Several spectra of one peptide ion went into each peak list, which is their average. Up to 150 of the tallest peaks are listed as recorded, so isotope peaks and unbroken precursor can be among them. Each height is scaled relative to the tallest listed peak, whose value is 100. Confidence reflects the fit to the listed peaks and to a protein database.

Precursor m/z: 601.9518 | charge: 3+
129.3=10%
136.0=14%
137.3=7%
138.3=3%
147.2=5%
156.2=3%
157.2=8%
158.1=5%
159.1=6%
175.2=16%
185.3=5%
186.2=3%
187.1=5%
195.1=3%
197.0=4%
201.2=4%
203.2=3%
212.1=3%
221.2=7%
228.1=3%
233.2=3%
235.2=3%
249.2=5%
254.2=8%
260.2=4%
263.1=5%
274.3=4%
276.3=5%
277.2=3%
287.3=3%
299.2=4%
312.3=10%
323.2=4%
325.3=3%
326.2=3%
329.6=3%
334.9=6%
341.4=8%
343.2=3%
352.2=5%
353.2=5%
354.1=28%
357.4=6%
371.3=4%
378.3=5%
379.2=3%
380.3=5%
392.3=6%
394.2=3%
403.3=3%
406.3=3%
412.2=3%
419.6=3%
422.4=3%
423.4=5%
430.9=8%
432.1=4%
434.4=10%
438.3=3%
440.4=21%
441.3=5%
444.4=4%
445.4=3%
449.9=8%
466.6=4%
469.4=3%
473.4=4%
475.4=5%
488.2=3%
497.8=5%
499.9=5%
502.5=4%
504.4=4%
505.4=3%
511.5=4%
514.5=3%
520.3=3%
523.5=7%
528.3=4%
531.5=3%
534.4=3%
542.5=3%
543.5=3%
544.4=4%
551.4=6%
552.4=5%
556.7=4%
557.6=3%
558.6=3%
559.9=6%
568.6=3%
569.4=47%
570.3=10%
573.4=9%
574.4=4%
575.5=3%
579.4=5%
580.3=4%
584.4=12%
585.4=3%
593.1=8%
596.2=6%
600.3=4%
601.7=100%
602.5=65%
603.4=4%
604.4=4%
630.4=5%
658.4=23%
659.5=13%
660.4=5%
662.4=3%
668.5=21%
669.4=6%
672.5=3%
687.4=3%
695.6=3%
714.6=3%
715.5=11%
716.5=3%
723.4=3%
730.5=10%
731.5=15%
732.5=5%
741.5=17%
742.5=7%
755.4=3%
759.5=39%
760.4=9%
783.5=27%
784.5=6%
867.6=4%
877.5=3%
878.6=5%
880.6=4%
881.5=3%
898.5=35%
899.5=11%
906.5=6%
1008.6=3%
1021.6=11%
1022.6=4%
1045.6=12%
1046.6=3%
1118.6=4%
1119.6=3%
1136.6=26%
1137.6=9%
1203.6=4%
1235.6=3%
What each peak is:
- y1+, 175.2
- b2+, 254.2
- y2+, 312.3
- b3-H2O+, 323.2
- y5++, 334.9
- b3+, 341.4
- b7++, 380.3
- y6++, 392.3
- b4+, 438.3
- y3+, 440.4
- y3+ isotope, 441.3
- y7++, 449.9
- b9-H2O++, 502.5
- b9++, 511.5
- y8++, 523.5
- y4-H2O+, 551.4
- y4+, 569.4
- y4+ isotope, 570.3
- a5+, 573.4
- b5-NH3+, 584.4
- b5-NH3+ isotope, 585.4
- precursor-H2O+++, 596.2
- a6+, 630.4
- b6+, 658.4
- b6+ isotope, 659.5
- y5+, 668.5
- y5+ isotope, 669.4
- b7+, 759.5
- b7+ isotope, 760.4
- y6+, 783.5
- y6+ isotope, 784.5
- y7+, 898.5
- y7+ isotope, 899.5
- b8+, 906.5
- b9+, 1021.6
- b9+ isotope, 1022.6
- y8+, 1045.6
- y8+ isotope, 1046.6
- b10-H2O+, 1118.6
- b10-H2O+ isotope, 1119.6
- b10+, 1136.6
- b10+ isotope, 1137.6
- y10+, 1203.6
- b11+, 1235.6
Putative IDs:
1. RPSPYGTFDDVEQHR (99%)
Elemental formula: C78H114N24O26 | Calculated monoisotopic mass: 1802.8336 Da | Intensity explained: 43% | Backbone bonds with an ion: 13 of 14 | Residues the ladder does not order: R1-P2

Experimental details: Sample: Zea mays. Fragmentation type: HCD. Fragment masses are of low resolution, good to about 0.5 m/z.